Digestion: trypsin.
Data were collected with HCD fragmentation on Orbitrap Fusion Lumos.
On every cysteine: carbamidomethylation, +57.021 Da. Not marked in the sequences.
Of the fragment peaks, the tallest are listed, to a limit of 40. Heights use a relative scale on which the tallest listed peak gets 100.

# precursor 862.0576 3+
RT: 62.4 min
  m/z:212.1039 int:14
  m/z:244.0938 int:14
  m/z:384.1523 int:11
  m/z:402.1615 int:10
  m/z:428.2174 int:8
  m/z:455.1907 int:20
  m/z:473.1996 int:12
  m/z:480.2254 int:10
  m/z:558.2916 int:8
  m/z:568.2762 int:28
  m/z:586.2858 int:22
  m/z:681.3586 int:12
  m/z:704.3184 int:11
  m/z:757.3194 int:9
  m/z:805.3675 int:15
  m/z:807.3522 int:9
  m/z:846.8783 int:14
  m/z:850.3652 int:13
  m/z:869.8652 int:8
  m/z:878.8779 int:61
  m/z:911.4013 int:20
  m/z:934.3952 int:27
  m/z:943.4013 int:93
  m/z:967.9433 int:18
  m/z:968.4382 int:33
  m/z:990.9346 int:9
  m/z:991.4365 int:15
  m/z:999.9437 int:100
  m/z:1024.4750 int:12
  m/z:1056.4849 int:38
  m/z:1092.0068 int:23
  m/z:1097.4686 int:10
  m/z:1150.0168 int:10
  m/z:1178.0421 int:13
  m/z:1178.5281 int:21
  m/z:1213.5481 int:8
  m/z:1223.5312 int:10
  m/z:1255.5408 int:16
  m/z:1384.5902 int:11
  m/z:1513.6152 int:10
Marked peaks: 480.2254 y4 | 704.3184 y6 +SH | 805.3675 y7 +T | 968.4382 y8 +Y | 1097.4686 y9 +E | 1255.5408 y11 +GT | 1384.5902 y12 +E | 1513.6152 y13 +E | 757.3194 y13 2+ | 850.3652 y15 2+ +SV | 878.8779 y16 2+ +G | 943.4013 y17 2+ +E | 999.9437 y18 2+ +I | 1056.4849 y19 2+ +L | 1092.0068 y20 2+ +A | 1178.0421 y22 2+ +GD | 1213.5481 y23 2+ +A | 402.1615 b5 | 473.1996 b6 +A | 586.2858 b7 +L | 846.8783 y16-CH4SO 2+ | 869.8652 y16-H2O 2+ | 911.4013 y17-CH4SO 2+ | 934.3952 y17-H2O 2+ | 967.9433 y18-CH4SO 2+ | 990.9346 y18-H2O 2+ | 991.4365 y18-NH3 2+ | 212.1039 b3-H2O | 384.1523 b5-H2O | 455.1907 b6-H2O | 568.2762 b7-H2O | 681.3586 b8-H2O | 558.2916 a7 | 244.0938 AGD internal
Best match: GTAGDALIEGSVEEGTEYTSHTGM[Oxidation]R
Probability correct: 99%
Alternatives: -
Formula: C105H166N30O44S | Monoisotopic mass: 2583.1395 Da | Precursor mass error: +4.4 ppm | Intensity explained: 91% | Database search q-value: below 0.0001 | Measured neutral mass: 2583.151 Da | Residues the ladder does not order: G1-T2, G4-D5, S11-V12, G15-T16, S20-H21, T22-R25